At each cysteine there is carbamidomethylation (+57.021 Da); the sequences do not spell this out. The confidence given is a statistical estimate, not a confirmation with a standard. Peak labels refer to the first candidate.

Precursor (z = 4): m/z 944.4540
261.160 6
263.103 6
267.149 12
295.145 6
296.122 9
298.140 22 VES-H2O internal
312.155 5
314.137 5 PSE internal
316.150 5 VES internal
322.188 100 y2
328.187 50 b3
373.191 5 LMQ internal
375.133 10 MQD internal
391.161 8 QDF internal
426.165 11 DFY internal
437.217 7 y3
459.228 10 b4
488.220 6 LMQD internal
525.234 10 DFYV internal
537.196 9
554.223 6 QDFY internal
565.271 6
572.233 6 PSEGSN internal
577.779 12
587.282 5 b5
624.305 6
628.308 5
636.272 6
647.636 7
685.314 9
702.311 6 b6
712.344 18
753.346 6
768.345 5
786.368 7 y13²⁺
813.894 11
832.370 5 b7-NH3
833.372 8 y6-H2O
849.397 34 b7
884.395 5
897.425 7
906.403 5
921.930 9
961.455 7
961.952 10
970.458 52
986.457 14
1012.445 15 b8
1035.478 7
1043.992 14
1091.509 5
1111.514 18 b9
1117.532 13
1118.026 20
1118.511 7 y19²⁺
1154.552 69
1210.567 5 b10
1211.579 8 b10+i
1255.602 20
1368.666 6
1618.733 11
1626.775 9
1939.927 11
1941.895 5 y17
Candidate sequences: {"DVLMQDFYVVESIFFPSEGSNLTPAHHYNDFR": "90%"}
Mods: none | Chemical formula: C173H244N42O52S | Error: +10.8 ppm | Explained intensity: 47% | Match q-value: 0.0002 | Source protein: PIPK domain-containing protein (PIP5K1A, A0ABI7YTG0) | Position in protein: 106-137 | Precursor neutral mass: 3773.787 Da

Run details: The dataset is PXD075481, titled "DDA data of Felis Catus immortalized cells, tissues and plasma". The sample comes from Felis catus. Proteolysis was carried out with trypsin. The mass spectrometer used was Q Exactive HF, with HCD as the fragmentation method.